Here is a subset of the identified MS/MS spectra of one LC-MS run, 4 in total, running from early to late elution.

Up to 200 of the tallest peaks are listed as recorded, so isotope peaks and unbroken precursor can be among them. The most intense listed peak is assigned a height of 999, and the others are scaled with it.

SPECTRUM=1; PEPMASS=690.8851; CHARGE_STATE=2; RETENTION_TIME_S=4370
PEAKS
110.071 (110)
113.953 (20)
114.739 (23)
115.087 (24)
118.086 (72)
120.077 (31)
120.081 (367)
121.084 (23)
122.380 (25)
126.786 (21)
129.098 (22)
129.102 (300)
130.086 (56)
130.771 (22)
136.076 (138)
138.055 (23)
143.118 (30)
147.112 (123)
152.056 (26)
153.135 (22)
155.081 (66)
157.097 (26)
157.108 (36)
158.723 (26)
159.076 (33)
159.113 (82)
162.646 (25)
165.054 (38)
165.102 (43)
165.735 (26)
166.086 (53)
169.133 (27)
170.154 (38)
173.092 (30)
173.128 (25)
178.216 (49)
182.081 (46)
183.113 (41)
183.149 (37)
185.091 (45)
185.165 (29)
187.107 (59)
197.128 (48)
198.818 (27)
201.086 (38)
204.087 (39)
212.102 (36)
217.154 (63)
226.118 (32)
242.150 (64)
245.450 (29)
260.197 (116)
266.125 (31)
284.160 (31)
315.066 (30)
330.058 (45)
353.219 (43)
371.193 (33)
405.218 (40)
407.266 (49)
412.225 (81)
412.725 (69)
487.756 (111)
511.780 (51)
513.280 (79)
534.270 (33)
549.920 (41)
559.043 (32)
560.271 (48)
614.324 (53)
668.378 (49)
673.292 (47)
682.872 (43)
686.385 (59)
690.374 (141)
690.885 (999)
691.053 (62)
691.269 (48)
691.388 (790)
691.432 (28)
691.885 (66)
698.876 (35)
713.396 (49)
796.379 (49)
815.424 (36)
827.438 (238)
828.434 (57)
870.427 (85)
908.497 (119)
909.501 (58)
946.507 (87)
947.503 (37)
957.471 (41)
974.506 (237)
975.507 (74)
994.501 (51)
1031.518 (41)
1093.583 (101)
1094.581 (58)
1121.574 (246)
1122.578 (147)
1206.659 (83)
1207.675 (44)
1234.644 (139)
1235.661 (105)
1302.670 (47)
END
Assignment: RQLDTVNFFLK
Est. probability: 99%
Formula: C64H101N17O17; Precursor mass error: -0.4 ppm; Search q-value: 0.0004; Measured neutral mass: 1379.756 Da
Ions assigned:
690.885  p 2+
691.388  p 2+ iso1
120.081  imm(F)
129.102  y1-H2O
1121.574  b9
827.438  b7
974.506  b8
1122.578  b9 iso1
1234.644  b10
147.112  y1
260.197  y2
487.756  b8 2+
1093.583  a9
946.507  a8
1206.659  y10-H2O
513.280  b4
975.507  b8 iso1
691.885  p 2+ iso2
1094.581  a9 iso1
828.434  b7 iso1
130.086  y1-NH3
614.324  b5
407.266  y3
668.378  y5
713.396  b6
957.471  b8-NH3
405.218  b7-H2O 2+
947.503  a8 iso1
121.084  imm(F) iso1

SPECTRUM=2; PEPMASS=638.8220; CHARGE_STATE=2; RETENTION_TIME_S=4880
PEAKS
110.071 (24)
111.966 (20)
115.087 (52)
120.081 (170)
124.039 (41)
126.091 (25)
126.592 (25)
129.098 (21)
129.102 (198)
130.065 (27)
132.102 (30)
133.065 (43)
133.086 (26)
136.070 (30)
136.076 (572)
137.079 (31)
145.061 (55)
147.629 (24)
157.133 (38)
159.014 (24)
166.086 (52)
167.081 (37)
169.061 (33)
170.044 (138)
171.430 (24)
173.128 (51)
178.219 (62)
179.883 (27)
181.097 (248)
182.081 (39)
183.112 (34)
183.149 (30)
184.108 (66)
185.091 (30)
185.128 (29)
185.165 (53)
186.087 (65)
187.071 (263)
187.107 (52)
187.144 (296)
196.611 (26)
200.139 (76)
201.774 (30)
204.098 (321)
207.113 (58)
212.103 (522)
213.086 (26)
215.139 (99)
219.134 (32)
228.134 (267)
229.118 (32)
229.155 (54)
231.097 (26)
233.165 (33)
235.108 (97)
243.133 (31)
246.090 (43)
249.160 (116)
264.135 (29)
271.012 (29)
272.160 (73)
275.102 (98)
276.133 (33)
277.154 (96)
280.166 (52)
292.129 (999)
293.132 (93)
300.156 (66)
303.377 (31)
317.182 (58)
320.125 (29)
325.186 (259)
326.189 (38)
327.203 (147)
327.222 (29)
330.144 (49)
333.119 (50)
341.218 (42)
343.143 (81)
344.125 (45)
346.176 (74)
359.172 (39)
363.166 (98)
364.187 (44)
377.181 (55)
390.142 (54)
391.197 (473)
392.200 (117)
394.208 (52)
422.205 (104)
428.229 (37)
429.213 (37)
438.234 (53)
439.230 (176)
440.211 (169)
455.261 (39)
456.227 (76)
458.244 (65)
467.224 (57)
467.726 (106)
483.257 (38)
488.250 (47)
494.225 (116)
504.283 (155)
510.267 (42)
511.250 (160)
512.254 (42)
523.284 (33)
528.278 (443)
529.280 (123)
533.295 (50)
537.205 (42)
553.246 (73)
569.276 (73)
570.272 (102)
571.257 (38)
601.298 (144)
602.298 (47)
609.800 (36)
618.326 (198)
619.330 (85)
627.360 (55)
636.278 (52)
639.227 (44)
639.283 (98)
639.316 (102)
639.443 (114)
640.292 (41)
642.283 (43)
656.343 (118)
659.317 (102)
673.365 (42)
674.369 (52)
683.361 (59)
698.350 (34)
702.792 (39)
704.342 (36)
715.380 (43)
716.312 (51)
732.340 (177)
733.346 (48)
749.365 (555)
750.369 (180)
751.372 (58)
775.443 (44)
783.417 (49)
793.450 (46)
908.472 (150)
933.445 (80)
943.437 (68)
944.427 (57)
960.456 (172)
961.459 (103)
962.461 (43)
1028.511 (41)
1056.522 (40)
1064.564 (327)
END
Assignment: YQVLNMPNLNA
Est. probability: 99%
Formula: C56H89N15O17S; Precursor mass error: +1.0 ppm; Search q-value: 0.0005; Measured neutral mass: 1275.629 Da
Ions assigned:
292.129  b2
136.076  imm(Y)
749.365  b6
212.103  int(PN)
391.197  b3
528.278  y5
204.098  y2
228.134  int(QV)
187.071  y2-NH3
325.186  int(PNL)
618.326  b5
750.369  b6 iso1
732.340  b6-NH3
439.230  int(PNLN)
960.456  b8
511.250  y5-NH3
504.283  b4
327.203  int(VLN)
601.298  b5-NH3
529.280  y5 iso1
392.200  b3 iso1
961.459  b8 iso1
659.317  y6
275.102  b2-NH3
293.132  b2 iso1
619.330  b5 iso1
343.143  int(NMP)
456.227  int(LNMP)
200.139  int(QV-CO)
943.437  b8-NH3
300.156  y3-NH3
184.108  int(PN-CO)
186.087  y2-H2O
458.244  int(VLNM)
751.372  b6 iso2
317.182  y3
733.346  b6-NH3 iso1
602.298  b5-NH3 iso1
246.090  int(NM)
962.461  b8 iso2
512.254  y5-NH3 iso1
341.218  int(QVL)
1056.522  b9-NH3
359.172  int(LNM)
455.261  int(QVLN)
326.189  int(PNL) iso1
137.079  imm(Y) iso1
264.135  a2

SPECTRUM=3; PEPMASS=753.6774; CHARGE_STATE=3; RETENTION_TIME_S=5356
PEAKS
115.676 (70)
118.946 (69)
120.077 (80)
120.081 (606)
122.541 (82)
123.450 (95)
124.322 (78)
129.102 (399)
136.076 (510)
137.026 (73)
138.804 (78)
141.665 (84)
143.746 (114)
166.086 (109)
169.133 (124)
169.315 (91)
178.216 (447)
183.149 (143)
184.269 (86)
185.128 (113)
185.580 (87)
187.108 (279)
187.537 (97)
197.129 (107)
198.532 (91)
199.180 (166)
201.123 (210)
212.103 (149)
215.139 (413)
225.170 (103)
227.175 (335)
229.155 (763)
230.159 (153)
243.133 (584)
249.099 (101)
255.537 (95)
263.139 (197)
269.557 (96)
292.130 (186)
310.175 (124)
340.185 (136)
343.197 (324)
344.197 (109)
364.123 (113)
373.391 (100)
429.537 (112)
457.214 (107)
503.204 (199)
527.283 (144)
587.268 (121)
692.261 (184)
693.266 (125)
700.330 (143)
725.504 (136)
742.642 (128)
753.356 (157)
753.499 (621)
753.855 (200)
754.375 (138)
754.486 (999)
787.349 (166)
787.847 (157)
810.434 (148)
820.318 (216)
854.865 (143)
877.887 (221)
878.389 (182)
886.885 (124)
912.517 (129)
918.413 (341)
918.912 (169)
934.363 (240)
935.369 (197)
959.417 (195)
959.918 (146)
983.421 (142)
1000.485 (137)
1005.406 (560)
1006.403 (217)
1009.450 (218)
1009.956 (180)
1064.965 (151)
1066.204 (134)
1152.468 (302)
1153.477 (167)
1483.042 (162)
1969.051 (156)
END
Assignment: (pyro)-QHDEAQQNAFYQVLNM(ox)PNL
Est. probability: 90%
Formula: C98H143N27O33S; Precursor mass error: +1.8 ppm; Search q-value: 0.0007; Measured neutral mass: 2258.010 Da
Ions assigned:
120.081  imm(F)
1005.406  b9
136.076  imm(Y)
343.197  y3
1152.468  b10
934.363  b8
1006.403  b9 iso1
820.318  b7
503.204  b9 2+
935.369  b8 iso1
692.261  b6
1153.477  b10 iso1
700.330  y6-NH3
693.266  b6 iso1
364.123  b3
249.099  b2

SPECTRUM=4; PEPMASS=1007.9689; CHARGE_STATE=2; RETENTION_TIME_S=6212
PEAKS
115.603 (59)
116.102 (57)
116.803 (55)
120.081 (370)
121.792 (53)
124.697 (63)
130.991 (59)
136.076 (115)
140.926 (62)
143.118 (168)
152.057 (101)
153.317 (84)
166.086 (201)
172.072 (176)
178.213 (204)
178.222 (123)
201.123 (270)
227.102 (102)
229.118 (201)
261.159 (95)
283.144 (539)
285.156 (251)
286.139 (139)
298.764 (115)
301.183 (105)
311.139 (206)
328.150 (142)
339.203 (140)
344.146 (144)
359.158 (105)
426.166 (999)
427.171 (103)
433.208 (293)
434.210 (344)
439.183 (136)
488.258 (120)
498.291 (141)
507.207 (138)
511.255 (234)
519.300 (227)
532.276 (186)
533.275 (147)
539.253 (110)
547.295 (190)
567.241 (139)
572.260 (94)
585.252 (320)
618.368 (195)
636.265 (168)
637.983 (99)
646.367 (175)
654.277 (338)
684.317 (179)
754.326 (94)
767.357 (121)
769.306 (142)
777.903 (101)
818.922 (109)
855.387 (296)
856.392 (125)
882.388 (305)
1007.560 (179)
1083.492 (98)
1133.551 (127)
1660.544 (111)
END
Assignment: FYDIDLDPETEQVNGLF
Est. probability: 90%
Formula: C92H131N19O32; Precursor mass error: +1.2 ppm; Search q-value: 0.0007; Measured neutral mass: 2013.923 Da
Ions assigned:
426.166  b3
283.144  a2
120.081  imm(F)
654.277  b5
585.252  int(PETEQ)
882.388  b7
433.208  y4-NH3
285.156  int(NGL)
511.255  a4
311.139  b2
166.086  y1
532.276  y5-NH3
684.317  int(PETEQV)
636.265  b5-H2O
344.146  int(DID)
328.150  int(PET)
507.207  int(YDID)
1133.551  y10
767.357  b6
136.076  imm(Y)
539.253  b4
359.158  int(TEQ)
427.171  b3 iso1
261.159  y2-H2O

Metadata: Material from Homo sapiens was analysed. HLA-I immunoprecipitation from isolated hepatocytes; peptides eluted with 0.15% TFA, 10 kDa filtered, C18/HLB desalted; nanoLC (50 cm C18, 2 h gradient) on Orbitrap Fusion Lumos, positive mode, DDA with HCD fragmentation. No digest: the peptides were measured without adding a protease. Spectra from Orbitrap Fusion Lumos, fragmentation method HCD.